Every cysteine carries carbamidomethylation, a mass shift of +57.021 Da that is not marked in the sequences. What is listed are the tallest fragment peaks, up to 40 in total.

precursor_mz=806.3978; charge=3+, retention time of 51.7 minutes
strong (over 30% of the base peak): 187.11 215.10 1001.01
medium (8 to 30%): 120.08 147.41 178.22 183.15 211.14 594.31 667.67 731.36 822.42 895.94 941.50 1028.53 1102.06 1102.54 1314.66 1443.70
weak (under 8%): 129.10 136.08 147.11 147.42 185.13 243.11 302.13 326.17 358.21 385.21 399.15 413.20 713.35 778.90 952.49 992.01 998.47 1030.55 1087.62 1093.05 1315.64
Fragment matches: 120.08 imm(F), 129.10 y1-H2O+, 147.11 y1+, 183.15 PI-CO internal, 187.11 a2+, 211.14 PI internal, 215.10 b2+, 302.13 b3+, 326.17 DPI internal, 358.21 PIF internal, 399.15 b4-H2O+, 413.20 SDPI internal, 594.31 y4+, 713.35 y12-H2O++, 731.36 y5+, 778.90 y13++, 822.42 y14++, 895.94 y15++, 941.50 y7+, 952.49 y16++, 992.01 y17-H2O++, 1001.01 y17++, 1028.53 y8+, 1093.05 y19-H2O++, 1102.06 y19++, 1102.54 y19++ 13C, 1314.66 y11+, 1443.70 y12+
Match: DVSDPIFSLEGTQSPLHWNFK
Certainty: firm
Next best: none found
Modified residues: none | Elemental formula: C111H161N27O34 | Precursor error: +0.7 ppm | Bond coverage: 14 of 20 | Neutral mass: 2416.172 Da | Stretches of unproven order: D1-V2, G11-Q13, P15-L16, W18-F20

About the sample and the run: The sample: run type: standard; material: synthetic tryptic peptide pool. The measurements used Orbitrap Fusion ETD as the mass spectrometer and HCD for fragmentation. Material: synthetic peptides.